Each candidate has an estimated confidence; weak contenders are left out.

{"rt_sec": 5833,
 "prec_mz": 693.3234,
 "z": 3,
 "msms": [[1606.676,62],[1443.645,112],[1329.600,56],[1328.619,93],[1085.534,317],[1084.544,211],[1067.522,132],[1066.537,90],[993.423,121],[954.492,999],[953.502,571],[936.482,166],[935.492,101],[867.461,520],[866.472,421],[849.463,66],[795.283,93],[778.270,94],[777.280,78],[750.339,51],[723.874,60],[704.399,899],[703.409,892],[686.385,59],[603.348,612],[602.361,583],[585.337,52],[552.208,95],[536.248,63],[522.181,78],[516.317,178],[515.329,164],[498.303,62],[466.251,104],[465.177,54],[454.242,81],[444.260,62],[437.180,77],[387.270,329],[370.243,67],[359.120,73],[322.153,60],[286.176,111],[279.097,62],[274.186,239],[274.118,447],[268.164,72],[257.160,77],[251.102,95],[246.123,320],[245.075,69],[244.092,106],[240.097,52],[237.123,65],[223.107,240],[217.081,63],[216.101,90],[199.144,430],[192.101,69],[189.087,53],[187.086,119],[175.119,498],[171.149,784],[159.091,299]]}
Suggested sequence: VVSWYDN[Deamidated]EMSYTSQLVR, 65% / VVSWYDNEMSYTSQLVR as its M+1 isotope, 25% / VVSWYDNEMSYTSQ[Deamidated]LVR, 5%
Organism: Streptococcus mutans; Neutral mass: 2076.948 Da
Matched peaks under the best match:
159.091	imm. W
171.149	a2
175.119	y1
189.087	TS internal
199.144	b2
217.081	N[Deamidated]E-CO internal
223.107	SY-CO internal
245.075	N[Deamidated]E internal
246.123	SW-CO internal
251.102	SY internal
257.160	y2-NH3
268.164	b3-H2O
274.118	SW internal
274.186	y2
279.097	YD internal
286.176	b3
370.243	y3-NH3
387.270	y3
437.180	SWY internal
454.242	b4-H2O
465.177	WYD internal
498.303	y4-NH3
515.329	y4
536.248	VSWY internal
552.208	SWYD internal
585.337	y5-NH3
602.361	y5
686.385	y6-NH3
703.409	y6
750.339	b6
866.472	y7
935.492	y8-H2O
936.482	y8-NH3
953.502	y8
1066.537	y9-H2O
1067.522	y9-NH3
1084.544	y9
1328.619	y11
1443.645	y12

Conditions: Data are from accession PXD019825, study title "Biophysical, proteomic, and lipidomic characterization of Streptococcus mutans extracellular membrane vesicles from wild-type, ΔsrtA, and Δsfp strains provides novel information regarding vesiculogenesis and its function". The sample analysed here came from Streptococcus mutans serotype C. Experimental condition: material: cytoplasmic membrane; medium: Terleckyj defined medium; genotype: srtA deletion. Digestion: trypsin. The mass spectrometer used for acquisition was Q Exactive HF.